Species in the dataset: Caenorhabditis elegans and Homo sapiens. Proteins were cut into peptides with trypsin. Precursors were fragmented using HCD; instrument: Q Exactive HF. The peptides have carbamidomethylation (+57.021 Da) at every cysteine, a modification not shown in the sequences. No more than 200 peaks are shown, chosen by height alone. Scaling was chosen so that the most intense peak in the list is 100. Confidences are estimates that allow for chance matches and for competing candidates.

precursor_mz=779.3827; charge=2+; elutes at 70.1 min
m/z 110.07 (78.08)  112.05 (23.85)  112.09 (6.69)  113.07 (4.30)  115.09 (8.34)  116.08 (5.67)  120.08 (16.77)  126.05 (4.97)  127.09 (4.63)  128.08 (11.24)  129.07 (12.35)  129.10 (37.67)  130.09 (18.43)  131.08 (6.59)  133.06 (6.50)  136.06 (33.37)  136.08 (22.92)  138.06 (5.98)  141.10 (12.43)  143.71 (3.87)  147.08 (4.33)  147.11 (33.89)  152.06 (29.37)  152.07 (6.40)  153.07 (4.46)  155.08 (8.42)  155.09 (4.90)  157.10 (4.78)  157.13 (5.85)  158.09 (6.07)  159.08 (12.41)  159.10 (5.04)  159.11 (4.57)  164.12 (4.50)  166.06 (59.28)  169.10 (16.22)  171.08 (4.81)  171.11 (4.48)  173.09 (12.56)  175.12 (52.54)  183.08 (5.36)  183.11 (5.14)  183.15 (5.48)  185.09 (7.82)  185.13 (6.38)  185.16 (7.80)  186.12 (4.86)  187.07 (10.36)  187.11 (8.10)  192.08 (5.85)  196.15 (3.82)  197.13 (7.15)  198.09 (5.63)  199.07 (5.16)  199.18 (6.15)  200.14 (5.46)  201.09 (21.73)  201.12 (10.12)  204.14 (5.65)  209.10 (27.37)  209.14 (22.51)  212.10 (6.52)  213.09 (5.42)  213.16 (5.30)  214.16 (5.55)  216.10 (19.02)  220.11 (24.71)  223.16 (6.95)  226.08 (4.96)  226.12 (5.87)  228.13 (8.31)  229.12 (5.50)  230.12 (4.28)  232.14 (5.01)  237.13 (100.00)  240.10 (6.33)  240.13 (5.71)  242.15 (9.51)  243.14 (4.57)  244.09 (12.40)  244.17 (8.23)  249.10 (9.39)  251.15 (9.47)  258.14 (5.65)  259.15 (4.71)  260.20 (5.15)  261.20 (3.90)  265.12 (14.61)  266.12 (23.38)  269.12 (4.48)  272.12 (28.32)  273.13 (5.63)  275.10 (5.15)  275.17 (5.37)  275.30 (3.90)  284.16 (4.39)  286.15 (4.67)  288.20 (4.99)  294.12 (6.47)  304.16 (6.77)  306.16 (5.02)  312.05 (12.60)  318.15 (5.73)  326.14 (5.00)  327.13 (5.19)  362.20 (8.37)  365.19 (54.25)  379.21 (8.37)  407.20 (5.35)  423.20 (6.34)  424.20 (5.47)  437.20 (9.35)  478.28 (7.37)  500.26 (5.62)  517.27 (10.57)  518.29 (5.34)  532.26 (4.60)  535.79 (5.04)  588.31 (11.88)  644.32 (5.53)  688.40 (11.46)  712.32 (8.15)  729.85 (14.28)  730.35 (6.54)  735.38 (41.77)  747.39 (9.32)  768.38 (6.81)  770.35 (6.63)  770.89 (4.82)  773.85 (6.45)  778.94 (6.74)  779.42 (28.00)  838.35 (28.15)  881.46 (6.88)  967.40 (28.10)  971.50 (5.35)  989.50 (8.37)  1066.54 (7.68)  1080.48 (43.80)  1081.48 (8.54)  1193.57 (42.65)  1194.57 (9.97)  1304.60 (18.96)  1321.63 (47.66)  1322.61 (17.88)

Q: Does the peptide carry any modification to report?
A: Modifications to report: none.

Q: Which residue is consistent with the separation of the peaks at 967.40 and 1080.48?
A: The difference is 113.08, which corresponds to leucine or isoleucine (L/I), residue mass 113.08.

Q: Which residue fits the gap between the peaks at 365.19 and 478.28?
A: Between the peaks lies a gap of 113.09, matching leucine or isoleucine (L/I), for which the residue mass is 113.08.

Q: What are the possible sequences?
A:
  VHQILEGTNEMMR [confident, 99%]

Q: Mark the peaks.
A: 110.07 [imm H], 112.09 [imm R-NH3], 158.09 [y(1)-NH3], 175.12 [y(1)], 209.14 [a(2)], 237.13 [b(2)], 306.16 [y(2)], 365.19 [b(3)], 379.21 [int(HQI)], 437.20 [y(3)], 478.28 [b(4)], 729.85 [y(12)(2+)], 730.35 [y(12)(2+) iso1], 838.35 [y(7)], 967.40 [y(8)], 1080.48 [y(9)], 1081.48 [y(9) iso1], 1193.57 [y(10)], 1194.57 [y(10) iso1], 1304.60 [y(11)-NH3], 1321.63 [y(11)]

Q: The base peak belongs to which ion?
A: Ion b(2) is the peak at m/z 237.13: the first 2 residues (VH), charge 1+.